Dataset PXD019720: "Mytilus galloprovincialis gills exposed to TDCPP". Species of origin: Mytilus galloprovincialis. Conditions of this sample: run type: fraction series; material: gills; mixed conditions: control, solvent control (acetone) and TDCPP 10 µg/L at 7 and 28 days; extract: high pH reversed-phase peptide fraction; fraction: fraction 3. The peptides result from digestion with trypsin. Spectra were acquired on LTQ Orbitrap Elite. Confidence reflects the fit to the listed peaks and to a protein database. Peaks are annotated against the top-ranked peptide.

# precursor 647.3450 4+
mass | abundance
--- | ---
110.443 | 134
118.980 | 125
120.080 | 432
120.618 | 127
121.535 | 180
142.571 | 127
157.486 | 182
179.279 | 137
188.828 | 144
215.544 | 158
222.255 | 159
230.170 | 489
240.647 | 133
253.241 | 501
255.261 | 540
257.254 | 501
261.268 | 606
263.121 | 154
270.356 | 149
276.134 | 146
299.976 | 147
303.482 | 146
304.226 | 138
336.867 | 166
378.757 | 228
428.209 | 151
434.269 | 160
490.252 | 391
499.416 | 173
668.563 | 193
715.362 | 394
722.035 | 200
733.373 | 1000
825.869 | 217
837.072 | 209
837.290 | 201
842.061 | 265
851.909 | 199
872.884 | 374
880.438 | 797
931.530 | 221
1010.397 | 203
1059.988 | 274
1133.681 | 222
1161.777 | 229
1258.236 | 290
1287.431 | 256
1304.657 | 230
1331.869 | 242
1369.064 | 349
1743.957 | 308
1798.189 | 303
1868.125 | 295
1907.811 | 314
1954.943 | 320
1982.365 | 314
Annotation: 1133.681 = y6, 490.252 = b2 +(+229.16)-EM, 733.373 = b5 +VGS, 880.438 = b6 +F, 715.362 = b5-H2O, 120.080 = immonium F, 230.170 = whole tag
Proposed sequence: (+229.16)-EMVGSFLSEDEAK(+229.16)EEAK(+229.16)
Probability correct: 90%
Could also be: none found
Mass error: +0.2 ppm
Share of listed intensity explained: 24%
Bonds covered: 4 of 16
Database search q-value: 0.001
Source protein: Cytochrome c domain-containing protein (MGAL_10B032377, A0A8B6FTB7)
Position in protein: 114-130
Organism: Mytilus galloprovincialis
Observed mass: 2585.351 Da
Residues the ladder does not order: E1-M2, V3-S5, L7-E11, A12-K17